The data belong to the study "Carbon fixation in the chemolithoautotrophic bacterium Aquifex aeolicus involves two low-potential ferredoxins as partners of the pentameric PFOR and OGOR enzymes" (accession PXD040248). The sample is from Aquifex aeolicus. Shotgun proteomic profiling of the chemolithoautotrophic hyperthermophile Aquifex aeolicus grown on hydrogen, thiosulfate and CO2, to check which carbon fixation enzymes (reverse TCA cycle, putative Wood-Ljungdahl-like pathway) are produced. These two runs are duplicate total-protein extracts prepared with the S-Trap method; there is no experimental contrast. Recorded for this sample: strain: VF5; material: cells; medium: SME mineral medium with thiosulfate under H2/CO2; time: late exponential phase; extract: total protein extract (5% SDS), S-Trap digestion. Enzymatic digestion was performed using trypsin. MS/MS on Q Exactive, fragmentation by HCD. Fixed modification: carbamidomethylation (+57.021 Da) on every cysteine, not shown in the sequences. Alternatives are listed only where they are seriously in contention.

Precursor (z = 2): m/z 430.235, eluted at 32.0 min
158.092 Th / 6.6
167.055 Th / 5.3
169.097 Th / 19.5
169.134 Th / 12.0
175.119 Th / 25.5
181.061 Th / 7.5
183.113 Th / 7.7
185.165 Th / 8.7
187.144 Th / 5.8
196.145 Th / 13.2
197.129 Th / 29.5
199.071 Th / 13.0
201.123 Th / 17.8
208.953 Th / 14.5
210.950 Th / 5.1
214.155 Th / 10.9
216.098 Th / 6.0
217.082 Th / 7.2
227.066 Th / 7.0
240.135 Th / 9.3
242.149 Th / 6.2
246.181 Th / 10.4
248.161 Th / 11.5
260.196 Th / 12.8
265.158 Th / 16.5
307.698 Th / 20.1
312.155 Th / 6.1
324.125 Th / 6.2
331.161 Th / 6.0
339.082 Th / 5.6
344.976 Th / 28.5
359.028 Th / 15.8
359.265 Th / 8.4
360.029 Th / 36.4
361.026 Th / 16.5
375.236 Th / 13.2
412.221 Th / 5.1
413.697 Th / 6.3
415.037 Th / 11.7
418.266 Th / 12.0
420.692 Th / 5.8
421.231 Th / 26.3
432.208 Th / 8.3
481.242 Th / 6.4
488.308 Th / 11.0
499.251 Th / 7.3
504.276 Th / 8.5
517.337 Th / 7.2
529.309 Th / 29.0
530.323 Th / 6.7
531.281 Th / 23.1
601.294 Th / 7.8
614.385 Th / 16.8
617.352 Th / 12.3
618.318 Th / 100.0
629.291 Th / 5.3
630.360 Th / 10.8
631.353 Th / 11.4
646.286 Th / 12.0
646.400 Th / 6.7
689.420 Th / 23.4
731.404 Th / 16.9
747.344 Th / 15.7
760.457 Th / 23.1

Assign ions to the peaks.
175.119 = y1 +R; 531.281 = y4 +VQE; 618.318 = y5 +S; 731.404 = y6 +I; 242.149 = b3 +GAI; 158.092 = y1-NH3; 601.294 = y5-NH3; 214.155 = a3; 421.231 = p-H2O++

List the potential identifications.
{"GAISVQER": "95%"}

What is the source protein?
Glycine--tRNA ligase alpha subunit (glyQ, O67081), residues 250 to 257.

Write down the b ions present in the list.
b3.

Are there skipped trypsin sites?
No missed cleavages.